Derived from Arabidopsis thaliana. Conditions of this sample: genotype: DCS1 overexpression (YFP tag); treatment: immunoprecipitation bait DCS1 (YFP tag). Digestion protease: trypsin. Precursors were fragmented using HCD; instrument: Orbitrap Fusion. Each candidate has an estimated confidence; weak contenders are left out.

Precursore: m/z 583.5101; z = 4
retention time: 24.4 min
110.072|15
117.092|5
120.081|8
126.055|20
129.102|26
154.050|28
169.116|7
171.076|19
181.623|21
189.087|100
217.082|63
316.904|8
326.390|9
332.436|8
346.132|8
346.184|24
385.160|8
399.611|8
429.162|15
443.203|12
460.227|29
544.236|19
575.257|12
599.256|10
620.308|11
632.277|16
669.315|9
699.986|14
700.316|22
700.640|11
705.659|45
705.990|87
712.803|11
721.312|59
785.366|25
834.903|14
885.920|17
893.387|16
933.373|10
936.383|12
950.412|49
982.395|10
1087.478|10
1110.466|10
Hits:
- SESEETVKPEQHGGGFGDNGGGR: 0.99
Modified residues: none | Molecular formula: C94H143N31O39 | Precursor mass error: -2.0 ppm | Matched intensity: 69% | Cleavages seen: 12 of 22 | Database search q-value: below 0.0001 | Neutral mass: 2330.011 Da | Stretches of unproven order: S1-E2, S3-T6, P9-Q11, G14-F16, G22-R23
Fragment assignments: H immonium (110.07), F immonium (120.08), a2 (189.09), b2 (217.08), y4 (346.18), y5-NH3 (443.20), y5 (460.23), y12^2 (544.24), y6 (575.26), y13-H2O^2 (599.26), y7 (632.28), b21^3 (700.64), y21^3 (705.66), y21^3 M+1 (705.99), y15-NH3^2 (712.80), y15^2 (721.31), y16^2 (785.37), y17^2 (834.90), y10 (893.39), y11-NH3 (933.37), y11 (950.41), y12 (1087.48)